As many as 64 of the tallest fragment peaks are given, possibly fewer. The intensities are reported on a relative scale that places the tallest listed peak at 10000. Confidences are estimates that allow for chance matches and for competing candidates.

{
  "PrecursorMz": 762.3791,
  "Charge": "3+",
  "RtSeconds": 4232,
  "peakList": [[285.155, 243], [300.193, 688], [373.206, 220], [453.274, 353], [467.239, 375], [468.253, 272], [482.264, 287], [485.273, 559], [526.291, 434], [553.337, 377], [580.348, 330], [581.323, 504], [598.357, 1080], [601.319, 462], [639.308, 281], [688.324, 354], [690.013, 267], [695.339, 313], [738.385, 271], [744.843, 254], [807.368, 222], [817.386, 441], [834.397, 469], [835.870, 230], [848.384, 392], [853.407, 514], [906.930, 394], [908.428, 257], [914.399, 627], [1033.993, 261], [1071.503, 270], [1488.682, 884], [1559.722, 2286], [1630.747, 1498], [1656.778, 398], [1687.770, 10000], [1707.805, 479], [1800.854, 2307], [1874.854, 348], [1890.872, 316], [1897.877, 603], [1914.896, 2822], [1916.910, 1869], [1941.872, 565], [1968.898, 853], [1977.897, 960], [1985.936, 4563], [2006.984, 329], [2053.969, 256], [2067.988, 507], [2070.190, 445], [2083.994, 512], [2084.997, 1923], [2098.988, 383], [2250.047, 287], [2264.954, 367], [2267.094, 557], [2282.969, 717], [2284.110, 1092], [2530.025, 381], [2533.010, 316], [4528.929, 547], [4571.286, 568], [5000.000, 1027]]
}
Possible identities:
#1 SLVANLGAANC[Carbamidomethyl]FTIDHLDEPK, firm
Chemical formula: C99H157N27O33S
Bond coverage: 12 of 20
Order not shown by the fragments: S1-L2, N10-I14, L17-D18, E19-K21
Annotated peaks:
mz,ion
285.155,internal VAN
300.193,b3
373.206,y3
468.253,b5-NH3
485.273,b5
580.348,b6-H2O
581.323,b6-NH3
598.357,b6
601.319,y5
738.385,y6
744.843,y12 2+
807.368,y14-NH3 2+
834.397,b16-NH3 2+
835.870,y15-NH3 2+
853.407,y7
1033.993,y19-H2O 2+
1488.682,y12
1559.722,y13
1630.747,y14
1687.770,y15
1800.854,y16
1897.877,y17-NH3
1914.896,y17
1968.898,y18-NH3
1985.936,y18
2067.988,y19-NH3
2084.997,y19

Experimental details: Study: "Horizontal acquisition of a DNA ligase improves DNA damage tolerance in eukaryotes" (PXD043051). The sample was obtained from Adineta vaga. Conditions of this sample: material: whole animal soluble protein extract. For digestion, trypsin was used. Instrument used: timsTOF Pro.